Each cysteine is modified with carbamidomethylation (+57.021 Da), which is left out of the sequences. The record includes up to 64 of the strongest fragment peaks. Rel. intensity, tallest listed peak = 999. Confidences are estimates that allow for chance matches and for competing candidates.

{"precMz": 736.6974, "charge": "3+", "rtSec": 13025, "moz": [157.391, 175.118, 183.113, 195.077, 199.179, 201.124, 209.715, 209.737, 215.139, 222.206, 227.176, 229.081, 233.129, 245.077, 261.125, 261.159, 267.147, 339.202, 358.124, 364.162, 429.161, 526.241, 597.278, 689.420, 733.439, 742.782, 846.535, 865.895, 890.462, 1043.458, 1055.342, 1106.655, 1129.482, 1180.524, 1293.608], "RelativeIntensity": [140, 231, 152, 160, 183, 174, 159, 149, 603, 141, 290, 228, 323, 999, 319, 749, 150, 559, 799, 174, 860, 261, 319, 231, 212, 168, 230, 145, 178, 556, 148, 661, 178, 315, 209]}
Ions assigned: 175.118: y1; 229.081: b2; 358.124: b3; 429.161: b4; 526.241: y4; 597.278: y5; 890.462: y15++; 1043.458: y9; 1180.524: y10; 1293.608: y11
Possible identities:
  [Acetyl]-ADEALFLLLHSEMVAGMYR: confident
Formula: C99H154N24O29S2 | Calculated mass: 2207.0755 Da | Precursor mass error: -2.3 ppm | Protein: Trafficking protein particle complex subunit 6B (TRAPPC6B, H0ZP73) | Position in protein: 2-20 | Precursor neutral mass: 2207.070 Da

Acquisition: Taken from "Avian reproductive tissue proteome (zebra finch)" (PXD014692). The analysed material came from Taeniopygia guttata. Proteolytic enzyme: trypsin. Measured on Q Exactive (HCD).